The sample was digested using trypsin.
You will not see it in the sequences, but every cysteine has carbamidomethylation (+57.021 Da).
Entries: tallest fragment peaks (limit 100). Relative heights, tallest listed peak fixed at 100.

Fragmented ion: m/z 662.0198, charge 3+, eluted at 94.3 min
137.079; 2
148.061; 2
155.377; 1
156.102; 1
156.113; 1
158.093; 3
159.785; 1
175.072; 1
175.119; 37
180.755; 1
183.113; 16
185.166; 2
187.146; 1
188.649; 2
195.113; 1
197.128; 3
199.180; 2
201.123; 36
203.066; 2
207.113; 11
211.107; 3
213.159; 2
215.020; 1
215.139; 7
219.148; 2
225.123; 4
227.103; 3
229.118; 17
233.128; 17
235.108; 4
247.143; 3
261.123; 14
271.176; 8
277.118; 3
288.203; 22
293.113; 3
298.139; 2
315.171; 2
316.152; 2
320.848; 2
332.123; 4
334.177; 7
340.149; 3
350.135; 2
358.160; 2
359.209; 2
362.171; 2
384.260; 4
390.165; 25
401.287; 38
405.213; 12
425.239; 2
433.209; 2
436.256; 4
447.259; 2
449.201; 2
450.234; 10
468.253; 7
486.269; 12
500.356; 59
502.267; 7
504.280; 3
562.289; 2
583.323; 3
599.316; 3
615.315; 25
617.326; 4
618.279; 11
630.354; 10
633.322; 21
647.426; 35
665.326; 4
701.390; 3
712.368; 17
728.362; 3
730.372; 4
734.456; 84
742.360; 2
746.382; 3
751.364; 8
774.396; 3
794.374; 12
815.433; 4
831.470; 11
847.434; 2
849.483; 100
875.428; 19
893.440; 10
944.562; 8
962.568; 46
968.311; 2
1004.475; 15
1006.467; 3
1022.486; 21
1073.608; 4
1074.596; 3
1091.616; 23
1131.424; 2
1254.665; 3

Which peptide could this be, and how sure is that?
* EVKFEPYELDSFVLLR	0.99

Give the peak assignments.
y7 849.483; y6 734.456; y4 500.356; y8 962.568; y3 401.287; y1 175.119; a2 201.123; y5 647.426; internal EPY 390.165; b5-H2O 615.315; y9 1091.616; y2 288.203; b8 1022.486; b5 633.322; b7-H2O 875.428; b6-H2O 712.368; internal PY-CO 233.128; b2 229.118; b8-H2O 1004.475; internal PY 261.123; b4-H2O 486.269; internal KFE 405.213; internal SF-CO 207.113; y7-H2O 831.470; internal PYELD 618.279; b7 893.440; y8-H2O 944.562; y2-NH3 271.176; internal SFV 334.177; internal KFEP 502.267; internal DSF-H2O 332.123; b6 730.372; y9-H2O 1073.608; internal SF 235.108; y3-NH3 384.260; internal YE 293.113; b2-H2O 211.107; y1-NH3 158.093; b4 504.280; y9-H2O 13C 1074.596; internal FE 277.118; internal EP 227.103; internal ELD-H2O 340.149; internal FV 247.143; y10 1254.665; internal DSFV 449.201; internal DSF 350.135; internal VL 213.159; internal LDS 316.152; internal SFVL 447.259; internal ELD 358.160; internal DS 203.066; y7(2+) 425.239; internal FV-CO 219.148; internal LDS-H2O 298.139; internal VL-CO 185.166; internal DS-CO 175.072

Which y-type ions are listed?
y1, y2, y3, y4, y5, y6, y7, y8, y9 and y10.

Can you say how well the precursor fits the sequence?
Theoretical m/z = 662.0191, thus error = +1.1 ppm.

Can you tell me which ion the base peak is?
It is y7 at m/z 849.483: the last 7 residues (DSFVLLR), charge 1+.